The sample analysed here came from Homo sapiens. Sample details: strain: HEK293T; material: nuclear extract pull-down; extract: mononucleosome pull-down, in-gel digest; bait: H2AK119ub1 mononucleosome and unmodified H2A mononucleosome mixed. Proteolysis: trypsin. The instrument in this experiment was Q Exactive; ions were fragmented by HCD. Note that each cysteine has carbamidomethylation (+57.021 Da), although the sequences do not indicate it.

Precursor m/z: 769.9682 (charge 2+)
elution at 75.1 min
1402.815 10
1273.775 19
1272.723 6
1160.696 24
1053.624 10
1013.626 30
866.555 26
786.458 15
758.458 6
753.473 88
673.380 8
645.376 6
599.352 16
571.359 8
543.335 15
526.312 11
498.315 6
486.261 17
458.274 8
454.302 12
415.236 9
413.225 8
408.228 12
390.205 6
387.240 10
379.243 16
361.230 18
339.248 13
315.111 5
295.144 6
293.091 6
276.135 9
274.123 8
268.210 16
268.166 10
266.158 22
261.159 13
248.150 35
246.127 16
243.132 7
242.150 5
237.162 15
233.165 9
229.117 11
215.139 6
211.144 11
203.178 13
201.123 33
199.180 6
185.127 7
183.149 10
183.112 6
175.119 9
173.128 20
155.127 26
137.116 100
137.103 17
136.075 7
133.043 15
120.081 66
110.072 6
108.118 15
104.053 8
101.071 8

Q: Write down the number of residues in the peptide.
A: Its length is 13 residues.

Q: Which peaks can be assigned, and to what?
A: 155.127 y1 | 268.210 y2 | 339.248 y3 | 543.335 y5 | 753.473 y7 | 866.555 y8 | 1013.626 y9 | 1160.696 y10 | 1273.775 y11 | 1402.815 y12 | 266.158 b2 | 379.243 b3 | 526.312 b4 | 673.380 b5 | 786.458 b6 | 1053.624 b9 | 137.116 y1-H2O | 248.150 b2-H2O | 361.230 b3-H2O | 498.315 a4 | 183.149 int LP-CO | 185.127 int AL | 211.144 int LP | 215.139 int EL-CO | 233.165 int LF-CO | 243.132 int EL | 261.159 int LF | 268.166 int PLG | 276.135 int GFA | 295.144 int FF | 408.228 int LFF | 415.236 int PLGF | 599.352 int PLGFAL | 120.081 immonium F

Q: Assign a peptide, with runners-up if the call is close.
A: K(+8.01)ELFFLPLGFALK(+8.01)
Probability: 99%